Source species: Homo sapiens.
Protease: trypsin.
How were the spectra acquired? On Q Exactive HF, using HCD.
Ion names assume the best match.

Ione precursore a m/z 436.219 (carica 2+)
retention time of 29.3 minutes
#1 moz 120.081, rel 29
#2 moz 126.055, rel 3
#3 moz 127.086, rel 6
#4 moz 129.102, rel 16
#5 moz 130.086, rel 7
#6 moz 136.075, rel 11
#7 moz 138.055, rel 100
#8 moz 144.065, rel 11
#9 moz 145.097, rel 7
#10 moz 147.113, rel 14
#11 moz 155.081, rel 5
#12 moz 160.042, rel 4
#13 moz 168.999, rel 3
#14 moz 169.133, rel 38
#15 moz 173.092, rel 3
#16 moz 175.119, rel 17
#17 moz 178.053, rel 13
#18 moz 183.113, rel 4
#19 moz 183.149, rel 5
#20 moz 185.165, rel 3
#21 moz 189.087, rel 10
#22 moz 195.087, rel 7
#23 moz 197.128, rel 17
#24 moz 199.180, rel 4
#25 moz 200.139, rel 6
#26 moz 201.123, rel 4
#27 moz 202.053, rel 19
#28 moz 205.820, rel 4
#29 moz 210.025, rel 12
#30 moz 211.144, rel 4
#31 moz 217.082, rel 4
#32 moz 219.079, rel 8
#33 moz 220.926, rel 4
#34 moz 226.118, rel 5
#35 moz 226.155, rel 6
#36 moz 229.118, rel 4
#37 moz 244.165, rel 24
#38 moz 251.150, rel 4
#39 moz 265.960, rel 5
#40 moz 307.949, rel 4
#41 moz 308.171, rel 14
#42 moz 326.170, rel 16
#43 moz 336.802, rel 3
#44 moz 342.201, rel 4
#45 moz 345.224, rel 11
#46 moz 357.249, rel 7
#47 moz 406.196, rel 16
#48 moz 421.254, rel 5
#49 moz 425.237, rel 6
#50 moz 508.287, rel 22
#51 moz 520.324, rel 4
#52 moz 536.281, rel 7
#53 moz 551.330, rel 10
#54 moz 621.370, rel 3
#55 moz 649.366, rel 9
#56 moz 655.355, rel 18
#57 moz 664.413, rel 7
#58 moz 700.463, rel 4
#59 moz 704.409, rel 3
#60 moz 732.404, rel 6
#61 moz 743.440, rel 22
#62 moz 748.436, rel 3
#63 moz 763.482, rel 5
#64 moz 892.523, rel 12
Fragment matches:
m/z 175.119: y1
m/z 345.224: y3
m/z 508.287: y4
m/z 655.355: y5
m/z 217.082: b2
m/z 189.087: a2
m/z 120.081: F immonium
m/z 136.075: Y immonium
Interpretation: DTFYGLR (confidence 95%)
Calculated monoisotopic mass: 870.4236 Da
Share of listed intensity explained: 18%
Cleavages seen: 4 of 6
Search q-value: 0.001
Protein match: Immunoglobulin superfamily member 10 (IGSF10, Q6WRI0)
Measured neutral mass: 870.423 Da
Residues the ladder does not order: D1-T2, G5-L6